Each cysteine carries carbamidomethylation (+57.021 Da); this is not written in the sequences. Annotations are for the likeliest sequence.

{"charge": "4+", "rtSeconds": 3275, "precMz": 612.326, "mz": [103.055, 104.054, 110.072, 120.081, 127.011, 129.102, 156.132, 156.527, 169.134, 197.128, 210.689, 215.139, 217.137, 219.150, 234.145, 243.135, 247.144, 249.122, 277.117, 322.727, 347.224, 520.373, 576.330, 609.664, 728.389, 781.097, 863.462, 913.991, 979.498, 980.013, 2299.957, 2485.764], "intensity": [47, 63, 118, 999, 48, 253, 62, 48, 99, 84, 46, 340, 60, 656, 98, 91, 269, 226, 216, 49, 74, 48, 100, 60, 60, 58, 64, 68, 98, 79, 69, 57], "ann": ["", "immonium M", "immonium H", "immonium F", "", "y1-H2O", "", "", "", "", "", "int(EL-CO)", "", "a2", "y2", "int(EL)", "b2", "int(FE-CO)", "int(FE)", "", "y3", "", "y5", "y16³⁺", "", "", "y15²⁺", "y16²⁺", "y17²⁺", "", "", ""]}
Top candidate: VFELMTSLHTKLEGFHTQISK (confidence 90%)
Molecular formula: C111H176N28O32S
Theoretical neutral mass: 2445.2726 Da
Explained intensity: 81%
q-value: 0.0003
From protein: Proteasome activator complex subunit 1 (PSME1, Q06323)
Measured neutral mass: 2445.275 Da
Stretches of unproven order: V1-F2, E3-L4, S7-H16, T17-Q18, S20-K21

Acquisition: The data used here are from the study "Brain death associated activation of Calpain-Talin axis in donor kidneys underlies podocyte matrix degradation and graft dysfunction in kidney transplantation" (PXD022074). Source species: Homo sapiens. The sample: run type: fraction series; material: kidney cortex biopsy, pooled; fraction: gel slice 17. The digest was prepared with trypsin. The instrument in this experiment was Q Exactive HF.